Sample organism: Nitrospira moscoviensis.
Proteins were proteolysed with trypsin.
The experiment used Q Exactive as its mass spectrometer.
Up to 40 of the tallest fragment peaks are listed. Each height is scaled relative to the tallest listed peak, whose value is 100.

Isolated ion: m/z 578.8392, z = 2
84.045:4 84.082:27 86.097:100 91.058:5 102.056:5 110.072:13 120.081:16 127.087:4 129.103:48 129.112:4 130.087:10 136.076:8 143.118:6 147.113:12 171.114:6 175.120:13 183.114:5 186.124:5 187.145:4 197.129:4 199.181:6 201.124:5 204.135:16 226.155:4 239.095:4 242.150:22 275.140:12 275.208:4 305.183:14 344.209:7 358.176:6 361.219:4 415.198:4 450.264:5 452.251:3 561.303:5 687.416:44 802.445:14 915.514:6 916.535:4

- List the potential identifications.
  - AGIIDPTKVSR, very high, 99%

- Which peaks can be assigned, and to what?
  84.082,imm. K-NH3
86.097,imm. L/I
129.112,imm. R
143.118,int. GI-CO
171.114,int. GI
175.120,y1
242.150,b3
344.209,y6++
361.219,y3
452.251,b5-H2O
687.416,y6
802.445,y7
915.514,y8

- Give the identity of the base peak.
  m/z 86.097 is identified as imm. L/I, representing the immonium ion of leucine or isoleucine.

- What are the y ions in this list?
  y1, y3, y6, y7 and y8.

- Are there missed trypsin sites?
  1 missed: after K8.